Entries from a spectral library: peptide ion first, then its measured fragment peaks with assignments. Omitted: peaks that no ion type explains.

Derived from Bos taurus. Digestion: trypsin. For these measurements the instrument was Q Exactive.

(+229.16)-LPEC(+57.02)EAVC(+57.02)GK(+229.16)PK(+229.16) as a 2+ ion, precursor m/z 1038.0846
227.103 2.1 "int(PE)"
230.170 100.0 "tag ion"
315.259 35.0 "a_1"
343.254 57.8 "b_1"
361.119 1.9 "int(C(+57.02)EA)"
376.276 4.8 "y_1"
387.135 2.5 "int(PEC(+57.02))"
455.321 1.7 "y_2-H2O"
473.328 34.7 "y_2"
516.177 2.3 "int(PEC(+57.02)E)"
569.349 4.6 "b_3"
587.213 4.3 "int(PEC(+57.02)EA)"
686.278 1.7 "int(PEC(+57.02)EAV)"
753.908 2.0 "y_9^2+"
801.919 5.3 "b_10^2+"
830.431 1.9 "a_5"
830.586 2.5 "y_3"
858.426 7.2 "b_5"
866.961 29.5 "y_11^2+"
887.608 8.4 "y_4"
929.456 5.6 "b_6"
1028.528 5.9 "b_7"
1029.082 1.9 "prec-H2O^2+"
1029.567 6.1 "prec-NH3^2+"
1047.638 11.1 "y_5"
1146.705 3.4 "y_6"
1217.749 6.2 "y_7"
1245.575 1.9 "b_9"
1346.779 2.3 "y_8"
1506.808 3.9 "y_9"
1602.849 4.9 "b_10"
1732.908 24.3 "y_11"
Estimated confidence: confident, 99%